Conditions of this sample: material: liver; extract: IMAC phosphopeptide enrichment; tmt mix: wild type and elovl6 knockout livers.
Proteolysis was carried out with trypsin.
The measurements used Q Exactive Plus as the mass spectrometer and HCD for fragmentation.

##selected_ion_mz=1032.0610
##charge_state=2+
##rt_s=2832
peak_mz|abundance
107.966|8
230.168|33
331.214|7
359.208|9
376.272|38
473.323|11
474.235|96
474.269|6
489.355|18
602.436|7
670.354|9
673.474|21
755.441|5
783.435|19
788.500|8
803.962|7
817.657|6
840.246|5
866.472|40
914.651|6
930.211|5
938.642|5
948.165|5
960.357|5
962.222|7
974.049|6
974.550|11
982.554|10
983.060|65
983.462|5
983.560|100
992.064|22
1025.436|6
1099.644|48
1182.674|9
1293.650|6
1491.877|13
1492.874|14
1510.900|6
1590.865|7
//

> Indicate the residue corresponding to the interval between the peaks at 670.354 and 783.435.
With a residue mass of 113.084, leucine or isoleucine (L/I) matches the gap of 113.081.

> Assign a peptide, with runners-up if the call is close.
(+229.16)-EDPVLT(+79.97)PVDDAIIK(+229.16)
Posterior probability: 0.99
Other contenders: none found

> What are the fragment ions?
{"230.168": "whole tag", "331.214": "a1", "359.208": "b1", "376.272": "y1", "474.235": "b2", "489.355": "y2", "602.436": "y3", "670.354": "b4", "673.474": "y4", "755.441": "a5", "783.435": "b5", "788.500": "y5", "803.962": "y13-H3PO4^2", "866.472": "b6-H3PO4", "983.060": "precursor-H3PO4^2", "983.560": "precursor-H3PO4^2 13C", "1099.644": "y8", "1182.674": "y9-H3PO4", "1491.877": "y12-H3PO4", "1492.874": "y12-H3PO4 13C"}

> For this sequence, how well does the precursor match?
Computed m/z 1032.0575, giving +3.4 ppm error.

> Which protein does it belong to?
Protein kinase C (prkcea, E7F368), residues 712 to 725.

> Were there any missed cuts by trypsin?
Missed cleavages: none.

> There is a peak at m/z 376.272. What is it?
m/z 376.272 is assigned as y1, that is, the last residue (K), charge 1+.